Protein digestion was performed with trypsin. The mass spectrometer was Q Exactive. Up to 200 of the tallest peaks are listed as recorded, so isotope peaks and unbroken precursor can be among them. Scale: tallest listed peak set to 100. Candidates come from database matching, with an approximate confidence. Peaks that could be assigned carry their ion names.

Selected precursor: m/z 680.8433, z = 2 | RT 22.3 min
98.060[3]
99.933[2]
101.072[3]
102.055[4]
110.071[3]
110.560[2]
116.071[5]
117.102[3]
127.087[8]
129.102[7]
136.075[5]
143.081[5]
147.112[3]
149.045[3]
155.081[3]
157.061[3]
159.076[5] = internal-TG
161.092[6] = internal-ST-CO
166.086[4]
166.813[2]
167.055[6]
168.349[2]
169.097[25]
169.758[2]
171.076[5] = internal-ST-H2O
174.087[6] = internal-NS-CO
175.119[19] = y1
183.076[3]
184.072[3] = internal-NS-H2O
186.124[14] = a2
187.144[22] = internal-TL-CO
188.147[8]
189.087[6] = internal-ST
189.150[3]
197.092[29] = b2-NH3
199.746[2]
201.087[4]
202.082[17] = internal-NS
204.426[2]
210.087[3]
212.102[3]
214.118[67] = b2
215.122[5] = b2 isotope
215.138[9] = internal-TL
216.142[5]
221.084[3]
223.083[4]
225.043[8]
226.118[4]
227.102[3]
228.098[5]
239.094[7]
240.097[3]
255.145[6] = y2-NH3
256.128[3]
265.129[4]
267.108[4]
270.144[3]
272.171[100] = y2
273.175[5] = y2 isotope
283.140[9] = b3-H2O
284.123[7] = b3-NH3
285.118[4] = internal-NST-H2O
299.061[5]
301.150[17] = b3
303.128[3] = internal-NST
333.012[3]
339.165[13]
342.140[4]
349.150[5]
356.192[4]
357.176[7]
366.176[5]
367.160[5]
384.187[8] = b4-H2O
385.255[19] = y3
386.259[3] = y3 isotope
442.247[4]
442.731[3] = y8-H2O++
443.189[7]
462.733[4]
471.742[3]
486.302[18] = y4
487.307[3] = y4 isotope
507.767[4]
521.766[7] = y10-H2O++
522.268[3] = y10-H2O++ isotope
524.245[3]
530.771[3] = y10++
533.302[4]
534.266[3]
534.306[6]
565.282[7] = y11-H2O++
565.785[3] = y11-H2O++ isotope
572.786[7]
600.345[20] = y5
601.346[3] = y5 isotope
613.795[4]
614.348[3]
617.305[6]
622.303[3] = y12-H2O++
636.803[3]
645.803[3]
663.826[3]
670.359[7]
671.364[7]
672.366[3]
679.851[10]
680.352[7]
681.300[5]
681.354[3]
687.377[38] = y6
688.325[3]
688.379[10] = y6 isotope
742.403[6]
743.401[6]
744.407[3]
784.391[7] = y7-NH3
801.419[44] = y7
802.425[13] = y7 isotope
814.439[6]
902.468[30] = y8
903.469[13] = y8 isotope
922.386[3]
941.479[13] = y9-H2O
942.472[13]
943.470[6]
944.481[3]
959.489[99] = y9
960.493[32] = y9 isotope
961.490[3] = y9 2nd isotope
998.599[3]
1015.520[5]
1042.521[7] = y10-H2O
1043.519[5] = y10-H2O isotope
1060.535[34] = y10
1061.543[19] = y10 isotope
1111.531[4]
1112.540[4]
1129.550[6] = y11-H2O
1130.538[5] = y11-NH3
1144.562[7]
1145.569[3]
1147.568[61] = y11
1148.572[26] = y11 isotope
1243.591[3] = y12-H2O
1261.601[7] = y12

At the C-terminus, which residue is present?
Arginine, i.e. R.

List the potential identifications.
{"VNSTGTNSNTLPR": "99%"}

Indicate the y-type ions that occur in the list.
y1, y2, y3, y4, y5, y6, y7, y8, y9, y10, y11 and y12.

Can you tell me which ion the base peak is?
m/z 272.171: y2, the last 2 residues (PR), charge 1+.

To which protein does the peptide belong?
Phosphatidic acid phosphatase type 2D (ppap2d, A0A671YWN9), residues 4 to 16.